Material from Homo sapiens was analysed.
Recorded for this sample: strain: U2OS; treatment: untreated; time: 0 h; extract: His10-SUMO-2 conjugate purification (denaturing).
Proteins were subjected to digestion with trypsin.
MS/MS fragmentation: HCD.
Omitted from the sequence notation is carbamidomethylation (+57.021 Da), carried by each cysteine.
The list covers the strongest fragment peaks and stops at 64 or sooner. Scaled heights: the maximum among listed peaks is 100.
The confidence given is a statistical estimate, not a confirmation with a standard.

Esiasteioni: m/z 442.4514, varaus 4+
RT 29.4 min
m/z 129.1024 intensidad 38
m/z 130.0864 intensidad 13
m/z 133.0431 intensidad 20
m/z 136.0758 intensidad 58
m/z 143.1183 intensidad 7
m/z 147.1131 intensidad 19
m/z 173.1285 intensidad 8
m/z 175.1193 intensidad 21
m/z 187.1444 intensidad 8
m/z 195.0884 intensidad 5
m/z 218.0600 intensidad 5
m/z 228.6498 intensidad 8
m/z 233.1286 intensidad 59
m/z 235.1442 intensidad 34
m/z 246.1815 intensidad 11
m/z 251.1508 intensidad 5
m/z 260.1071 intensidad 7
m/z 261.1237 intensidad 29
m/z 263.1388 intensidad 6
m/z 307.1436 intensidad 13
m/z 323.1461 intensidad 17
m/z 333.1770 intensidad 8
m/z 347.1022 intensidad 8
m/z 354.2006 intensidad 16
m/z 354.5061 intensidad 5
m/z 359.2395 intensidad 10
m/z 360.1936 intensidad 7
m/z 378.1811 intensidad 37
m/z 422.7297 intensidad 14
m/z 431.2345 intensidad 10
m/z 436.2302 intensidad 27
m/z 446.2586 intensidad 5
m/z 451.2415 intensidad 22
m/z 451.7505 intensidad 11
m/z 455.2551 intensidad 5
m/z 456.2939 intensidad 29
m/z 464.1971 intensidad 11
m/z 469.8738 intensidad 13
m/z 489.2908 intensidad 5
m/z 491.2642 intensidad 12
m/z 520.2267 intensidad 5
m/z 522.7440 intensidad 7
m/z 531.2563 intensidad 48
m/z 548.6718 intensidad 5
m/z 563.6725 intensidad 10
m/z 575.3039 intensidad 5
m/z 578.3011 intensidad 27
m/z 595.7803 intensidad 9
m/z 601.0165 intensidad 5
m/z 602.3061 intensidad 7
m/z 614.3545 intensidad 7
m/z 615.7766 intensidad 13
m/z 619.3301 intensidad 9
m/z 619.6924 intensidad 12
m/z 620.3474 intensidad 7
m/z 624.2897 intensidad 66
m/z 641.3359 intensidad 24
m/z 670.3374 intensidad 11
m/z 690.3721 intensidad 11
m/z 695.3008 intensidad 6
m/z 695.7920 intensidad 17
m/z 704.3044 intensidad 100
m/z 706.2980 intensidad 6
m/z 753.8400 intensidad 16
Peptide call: PYVCGECGHAFSARR, probability 0.99
Elemental formula: C74H111N25O22S2 | Theoretical neutral mass: 1765.7777 Da | Precursor error: -0.7 ppm | Matched intensity: 60% | Precursor neutral mass: 1765.776 Da | Order taken from the database: P1-Y2, A10-F11, S12-R14
Fragment matches:
mz,ion
704.30,y12²⁺
624.29,y11²⁺
233.13,a2
136.08,imm Y
531.26,y9²⁺
235.14,int YV-CO
261.12,b2
451.24,y8²⁺
175.12,y1
133.04,imm C(cam)
695.79,y12-NH3²⁺
354.20,y6²⁺
753.84,y13²⁺
422.73,y7²⁺
469.87,y12³⁺
615.78,y11-NH3²⁺
690.37,y6-NH3
595.78,y10²⁺
619.33,y5-NH3
347.10,int CGE
260.11,int VC
522.74,y9-NH3²⁺
360.19,b3
695.30,y12-H2O²⁺
263.14,int YV
706.30,b6
195.09,int GH
218.06,int CG
520.23,b4
354.51,y9³⁺
489.29,y4